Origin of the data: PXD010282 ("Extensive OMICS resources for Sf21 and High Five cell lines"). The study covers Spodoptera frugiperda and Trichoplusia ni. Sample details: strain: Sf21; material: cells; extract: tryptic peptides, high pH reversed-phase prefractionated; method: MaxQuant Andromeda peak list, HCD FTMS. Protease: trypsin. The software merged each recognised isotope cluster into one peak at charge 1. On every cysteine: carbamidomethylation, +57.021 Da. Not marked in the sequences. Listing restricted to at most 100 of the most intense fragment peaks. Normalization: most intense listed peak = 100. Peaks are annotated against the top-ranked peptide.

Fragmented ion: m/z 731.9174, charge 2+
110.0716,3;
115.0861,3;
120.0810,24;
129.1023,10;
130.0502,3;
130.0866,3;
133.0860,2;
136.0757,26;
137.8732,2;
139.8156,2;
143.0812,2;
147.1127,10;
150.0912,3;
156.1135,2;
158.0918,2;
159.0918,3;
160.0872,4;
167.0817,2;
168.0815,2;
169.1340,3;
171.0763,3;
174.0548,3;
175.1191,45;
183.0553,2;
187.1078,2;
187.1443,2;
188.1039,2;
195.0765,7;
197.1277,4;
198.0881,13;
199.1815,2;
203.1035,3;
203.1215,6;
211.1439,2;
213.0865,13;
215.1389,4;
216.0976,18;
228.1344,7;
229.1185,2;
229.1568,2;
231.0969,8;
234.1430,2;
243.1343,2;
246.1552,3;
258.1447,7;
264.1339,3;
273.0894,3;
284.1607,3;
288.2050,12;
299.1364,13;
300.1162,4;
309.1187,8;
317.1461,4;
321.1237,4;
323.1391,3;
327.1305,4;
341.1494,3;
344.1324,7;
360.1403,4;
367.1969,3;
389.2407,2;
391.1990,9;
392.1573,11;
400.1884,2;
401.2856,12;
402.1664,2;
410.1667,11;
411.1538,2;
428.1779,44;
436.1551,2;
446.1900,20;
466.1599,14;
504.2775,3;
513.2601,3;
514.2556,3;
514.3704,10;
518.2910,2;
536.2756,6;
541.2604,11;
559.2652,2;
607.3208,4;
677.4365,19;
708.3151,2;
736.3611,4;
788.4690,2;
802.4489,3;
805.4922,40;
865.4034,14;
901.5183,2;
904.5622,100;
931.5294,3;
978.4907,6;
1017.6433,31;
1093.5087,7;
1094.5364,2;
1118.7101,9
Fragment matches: {"175.1191": "y1", "288.2050": "y2", "401.2856": "y3", "514.3704": "y4", "677.4365": "y5", "805.4922": "y6", "904.5622": "y7", "1017.6433": "y8", "1118.7101": "y9", "130.0502": "b1", "231.0969": "b2", "446.1900": "b4", "559.2652": "b5", "158.0918": "y1-17", "788.4690": "y6-17", "213.0865": "b2-18", "327.1305": "b3-18", "428.1779": "b4-18", "541.2604": "b5-18", "203.1035": "a2", "317.1461": "a3", "187.1443": "int TI-28", "188.1039": "int TN-28", "197.1277": "int TI-18", "198.0881": "int TN-18", "215.1389": "int TI", "216.0976": "int TN", "228.1344": "int VQ", "391.1990": "int VQY", "136.0757": "imm(Y)"}
Proposed peptides:
1) [+42.0106]-STNTIVQYILLR [99%]
Mods: acetylation on the N-terminus
Formula: C66H111N17O20
Intensity explained: 62%
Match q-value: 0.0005
Order not fixed by the main ion series: none